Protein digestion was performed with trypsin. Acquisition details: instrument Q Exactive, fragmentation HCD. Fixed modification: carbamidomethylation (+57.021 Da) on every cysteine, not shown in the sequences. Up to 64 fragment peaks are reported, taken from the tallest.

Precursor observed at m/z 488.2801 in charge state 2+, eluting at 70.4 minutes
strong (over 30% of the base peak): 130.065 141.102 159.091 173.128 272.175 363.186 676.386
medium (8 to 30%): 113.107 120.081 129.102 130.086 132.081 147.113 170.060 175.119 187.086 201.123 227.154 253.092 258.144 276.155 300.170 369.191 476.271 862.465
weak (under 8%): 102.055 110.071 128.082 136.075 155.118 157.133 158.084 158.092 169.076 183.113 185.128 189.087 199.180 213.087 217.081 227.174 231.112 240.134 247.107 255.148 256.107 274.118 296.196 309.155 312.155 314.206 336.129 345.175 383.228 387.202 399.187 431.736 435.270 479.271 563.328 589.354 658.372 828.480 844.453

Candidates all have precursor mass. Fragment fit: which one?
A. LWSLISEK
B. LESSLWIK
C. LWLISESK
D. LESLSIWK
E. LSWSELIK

A, peptide LWSLISEK.

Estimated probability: 99%
Fragment assignments: y1 at 147.11, y2 at 276.16, y3 at 363.19, y4 at 476.27, y5 at 589.35, y6 at 676.39, y7 at 862.47, y7^2+ at 431.74, b2 at 300.17, b3 at 387.20, y1-H2O at 129.10, y1-NH3 at 130.09, y2-H2O at 258.14, y3-H2O at 345.18, y6-H2O at 658.37, y7-H2O at 844.45, b3-H2O at 369.19, a2 at 272.18, precursor-H2O^2+ at 479.27, int SL-CO at 173.13, int SL-H2O at 183.11, int SE-CO at 189.09, int LI-CO at 199.18, int SL at 201.12, int SE at 217.08, int LI at 227.17, int WS-H2O at 256.11, int WS at 274.12, int SLI-H2O at 296.20, int SLI at 314.21, immonium E at 102.06, immonium W at 159.09